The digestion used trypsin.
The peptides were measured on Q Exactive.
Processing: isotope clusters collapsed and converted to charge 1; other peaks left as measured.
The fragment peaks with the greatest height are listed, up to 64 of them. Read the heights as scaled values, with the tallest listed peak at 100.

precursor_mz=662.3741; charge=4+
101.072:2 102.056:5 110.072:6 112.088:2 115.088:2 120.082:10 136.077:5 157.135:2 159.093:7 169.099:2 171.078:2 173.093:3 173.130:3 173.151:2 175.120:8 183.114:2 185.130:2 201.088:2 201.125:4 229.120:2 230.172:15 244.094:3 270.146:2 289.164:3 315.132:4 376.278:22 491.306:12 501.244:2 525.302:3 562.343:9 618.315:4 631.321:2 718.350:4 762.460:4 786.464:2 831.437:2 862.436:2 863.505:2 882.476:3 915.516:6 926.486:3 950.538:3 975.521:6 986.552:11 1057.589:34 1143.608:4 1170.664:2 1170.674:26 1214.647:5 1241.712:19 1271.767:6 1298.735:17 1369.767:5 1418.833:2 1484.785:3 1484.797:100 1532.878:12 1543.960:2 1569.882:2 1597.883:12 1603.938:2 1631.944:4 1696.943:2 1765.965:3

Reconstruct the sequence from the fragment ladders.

With m/z 662.3741 and charge 4+, the precursor has a neutral mass of 2645.467 Da.

y series, read from the C-terminus, starting from water plus a proton (19.018):
y1 376.278: +357.260 = K(+229.16)
y2 491.306: +115.028 = D
y3 562.343: +71.037 = A
y5 762.460: +200.117 = a gap that could be L/I + S, or T + V
y6 863.505: +101.045 = T
y7 950.538: +87.033 = S
Spacing between the final y ion and MH+: 1695.94 = an open gap

From a start of one proton (1.007), the b ions read from the N-terminal end:
b(n) 786.464: +785.457 = an open gap
b(n) 915.516: +129.052 = E
b(n) 986.552: +71.036 = A
b(n) 1057.589: +71.037 = A
b(n) 1170.664: +113.075 = L/I
b(n) 1241.712: +71.048 = A
b(n) 1298.735: +57.023 = G
b(n) 1369.767: +71.032 = A
b(n) 1484.785: +115.018 = D
b(n) 1597.883: +113.098 = L/I
b(n) 1696.943: +99.060 = V

From these steps alone: [gap 785.457]EAALAGADLVST[gap 200.117]ADK(tmt). Mass does not tell L from I, so L stands for either.

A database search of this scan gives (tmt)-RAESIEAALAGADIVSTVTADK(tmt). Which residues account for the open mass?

785.457 Da is (tmt)-RAESI, whose residues add up to 785.460.
200.117 Da is VT, whose residues add up to 200.116.
Calculated mass 2645.464 Da; observed 2645.467 Da.

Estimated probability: 99%
Assigned peaks: 102.056: E immonium, 112.088: R-NH3 immonium, 230.172: cleaved tag, 244.094: GAD internal, 315.132: AGAD internal, 376.278: y1, 491.306: y2, 525.302: y8²⁺, 562.343: y3, 762.460: y5, 786.464: b5, 863.505: y6, 915.516: b6, 950.538: y7, 986.552: b7, 1057.589: b8, 1170.664: b9, 1241.712: b10, 1298.735: b11, 1369.767: b12, 1484.785: b13, 1569.882: a14, 1597.883: b14, 1696.943: b15, 1765.965: b16-H2O